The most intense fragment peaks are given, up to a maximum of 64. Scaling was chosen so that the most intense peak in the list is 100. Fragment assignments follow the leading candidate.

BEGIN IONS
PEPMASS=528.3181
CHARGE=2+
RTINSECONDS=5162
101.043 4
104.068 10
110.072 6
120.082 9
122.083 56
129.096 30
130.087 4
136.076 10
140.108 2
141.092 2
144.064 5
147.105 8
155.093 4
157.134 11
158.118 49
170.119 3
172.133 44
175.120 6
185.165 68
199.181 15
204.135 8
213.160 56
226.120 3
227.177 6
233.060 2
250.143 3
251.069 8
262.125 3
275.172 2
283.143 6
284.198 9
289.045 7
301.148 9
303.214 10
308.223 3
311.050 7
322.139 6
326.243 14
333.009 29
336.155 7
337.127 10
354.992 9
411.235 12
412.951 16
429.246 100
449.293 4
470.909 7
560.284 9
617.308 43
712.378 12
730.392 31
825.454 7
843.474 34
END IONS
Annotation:
y1-NH3+	130.087
a2+	185.165
int LL-CO	199.181
y2+	204.135
b2+	213.160
int PGA	226.120
int LL	227.177
y3+	275.172
int LLG	284.198
b3+	326.243
y5+	429.246
y6+	560.284
y7+	617.308
y8+	730.392
y9+	843.474
Top candidate: IVLLGMPGAGK
Conf.: confident, 99%
Other contenders: none
Formula: C48H86N12O12S
Theoretical neutral mass: 1054.6209 Da
Error: +0.7 ppm
Bond coverage: 7 of 10
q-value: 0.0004
Observed mass: 1054.622 Da

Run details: Organism: Paramecium tetraurelia. Experimental condition: material: whole-cell extract; time: beginning of sexual cycle (meiosis); medium: WGP medium, then starved; extract: anti-FLAG immunoprecipitate. The digesting enzyme was trypsin. Instrument = Q Exactive.